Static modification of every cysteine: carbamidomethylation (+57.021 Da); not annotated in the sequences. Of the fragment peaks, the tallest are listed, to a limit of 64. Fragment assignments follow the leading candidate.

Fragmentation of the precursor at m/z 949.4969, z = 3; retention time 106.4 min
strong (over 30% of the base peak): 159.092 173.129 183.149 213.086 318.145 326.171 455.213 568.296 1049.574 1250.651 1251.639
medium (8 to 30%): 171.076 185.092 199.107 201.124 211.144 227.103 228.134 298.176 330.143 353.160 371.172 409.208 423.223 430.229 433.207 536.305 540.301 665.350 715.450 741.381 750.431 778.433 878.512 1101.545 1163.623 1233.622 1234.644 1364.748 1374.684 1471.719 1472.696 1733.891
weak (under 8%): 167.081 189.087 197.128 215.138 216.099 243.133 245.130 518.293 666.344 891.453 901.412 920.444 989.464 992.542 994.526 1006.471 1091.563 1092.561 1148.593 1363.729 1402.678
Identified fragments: imm. W at 159.092; b2-H2O at 171.076; b2 at 189.087; LPS internal at 298.176; b3-H2O at 318.145; LPD internal at 326.171; PSW-H2O internal at 353.160; PSW internal at 371.172; PLPD internal at 423.223; b4 at 433.207; PDLE internal at 455.213; PLPDL internal at 536.305; PDLEL internal at 568.296; PLPDLE internal at 665.350; y6 at 715.450; y7 at 878.512; y8 at 992.542; y9 at 1049.574; y10 at 1163.623; y11-NH3 at 1233.622; y11 at 1250.651; y12 at 1363.729; y15 at 1733.891
Proposed peptides:
#1 STFPLPDLELPSWLSNGNYRVQSIL | highly likely, 90%
Intensity explained: 53% | Cleavages seen: 10 of 24 | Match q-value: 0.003 | From protein: GM2 activator protein (GM2A, Q3S4D6) | Position in protein: 150-174 | Taxon: Equus caballus | Order not shown by the fragments: S1-T2, F3-P4, L5-L10, P11-W13, R20-L25

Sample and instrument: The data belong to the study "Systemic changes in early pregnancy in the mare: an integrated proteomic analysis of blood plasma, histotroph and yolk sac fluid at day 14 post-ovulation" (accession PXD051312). Species of origin: Equus caballus. Enzymatic digestion was performed using trypsin. Which fragmentation method? HCD.